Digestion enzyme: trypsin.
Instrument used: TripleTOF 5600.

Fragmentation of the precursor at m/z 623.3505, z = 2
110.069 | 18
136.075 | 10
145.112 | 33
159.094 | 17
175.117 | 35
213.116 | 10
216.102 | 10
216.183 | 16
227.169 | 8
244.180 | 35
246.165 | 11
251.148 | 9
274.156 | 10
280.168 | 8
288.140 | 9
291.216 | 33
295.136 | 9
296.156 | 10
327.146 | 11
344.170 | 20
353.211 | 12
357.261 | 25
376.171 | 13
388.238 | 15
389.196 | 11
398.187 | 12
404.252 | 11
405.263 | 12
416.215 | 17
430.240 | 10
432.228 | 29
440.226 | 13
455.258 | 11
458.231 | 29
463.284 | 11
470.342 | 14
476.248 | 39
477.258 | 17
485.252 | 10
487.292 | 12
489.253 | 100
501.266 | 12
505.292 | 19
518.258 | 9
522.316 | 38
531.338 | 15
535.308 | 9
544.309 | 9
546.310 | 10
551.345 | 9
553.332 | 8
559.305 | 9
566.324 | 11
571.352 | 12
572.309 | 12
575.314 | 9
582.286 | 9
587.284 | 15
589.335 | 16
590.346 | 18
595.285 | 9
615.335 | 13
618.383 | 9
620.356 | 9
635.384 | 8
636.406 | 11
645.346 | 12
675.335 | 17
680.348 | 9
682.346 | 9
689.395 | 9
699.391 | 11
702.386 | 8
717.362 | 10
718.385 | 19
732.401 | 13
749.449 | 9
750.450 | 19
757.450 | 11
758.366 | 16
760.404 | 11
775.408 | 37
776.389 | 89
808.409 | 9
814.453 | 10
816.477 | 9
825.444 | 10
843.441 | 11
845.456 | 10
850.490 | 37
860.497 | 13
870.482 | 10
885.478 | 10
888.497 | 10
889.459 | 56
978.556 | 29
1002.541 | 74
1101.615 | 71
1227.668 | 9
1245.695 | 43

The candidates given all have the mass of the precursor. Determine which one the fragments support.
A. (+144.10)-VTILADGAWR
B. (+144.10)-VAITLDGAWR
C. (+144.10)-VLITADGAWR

It is C, (+144.10)-VLITADGAWR.

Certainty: secure, 98%
Peak assignments: 159.09 [W immonium]; 175.12 [y1]; 216.18 [a1]; 244.18 [b1]; 344.17 [y2-NH3]; 357.26 [b2]; 432.23 [y3]; 470.34 [b3]; 489.25 [y4]; 757.45 [b6]; 758.37 [y7-H2O]; 889.46 [y8]; 1002.54 [y9]; 1245.70 [prec]